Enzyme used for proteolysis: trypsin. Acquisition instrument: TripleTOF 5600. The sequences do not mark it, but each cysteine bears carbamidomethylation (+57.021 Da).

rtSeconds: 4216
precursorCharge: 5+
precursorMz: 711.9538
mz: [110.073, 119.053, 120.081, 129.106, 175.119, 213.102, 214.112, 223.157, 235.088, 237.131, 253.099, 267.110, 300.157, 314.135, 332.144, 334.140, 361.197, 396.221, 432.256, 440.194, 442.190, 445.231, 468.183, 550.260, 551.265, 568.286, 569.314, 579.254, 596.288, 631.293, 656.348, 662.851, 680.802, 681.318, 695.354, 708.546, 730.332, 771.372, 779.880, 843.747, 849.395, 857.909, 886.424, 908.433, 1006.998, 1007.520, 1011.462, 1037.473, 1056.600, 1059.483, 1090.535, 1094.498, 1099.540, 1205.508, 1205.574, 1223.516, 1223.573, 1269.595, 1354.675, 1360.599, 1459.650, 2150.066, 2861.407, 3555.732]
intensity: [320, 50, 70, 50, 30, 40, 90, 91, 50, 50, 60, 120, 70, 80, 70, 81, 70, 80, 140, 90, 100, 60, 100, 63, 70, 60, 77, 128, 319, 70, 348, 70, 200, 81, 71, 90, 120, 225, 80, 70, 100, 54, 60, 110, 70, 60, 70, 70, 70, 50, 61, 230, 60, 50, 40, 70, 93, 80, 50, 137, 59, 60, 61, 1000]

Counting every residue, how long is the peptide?
32 amino acid residues.

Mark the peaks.
175.119  y1 +R
432.256  y4 +GSI
569.314  y5 +H
656.348  y6 +S
771.372  y7 +D
908.433  y8 +H
1037.473  y9 +E
1094.498  y10 +G
1360.599  y12 +HE
680.802  y12²⁺
1459.650  y13 +V
730.332  y13²⁺
779.880  y14²⁺ +V
886.424  y16²⁺ +NV
1006.998  y18²⁺ +IQ
2150.066  y19 +H
2861.407  y26
596.288  b5
695.354  b6 +V
550.260  b10²⁺
1205.508  y11-H2O
442.190  b4-NH3
579.254  b5-NH3
1011.462  b9-NH3
568.286  a5
708.546  prec-NH3⁵⁺
3555.732  prec
267.110  HE internal
300.157  DAI internal
332.144  GHH internal
334.140  FAD internal
445.231  IGHH internal
468.183  SENH internal
110.073  Imm-H
120.081  Imm-F

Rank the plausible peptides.
KSENHVFADAIGHHIQNVVVHEGEHDSHGSIR
Conf.: 99%

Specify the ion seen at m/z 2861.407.
The peak at m/z 2861.407 is the ion y26, which here means the last 26 residues (FADAIGHHIQNVVVHEGEHDSHGSIR), charge 1+.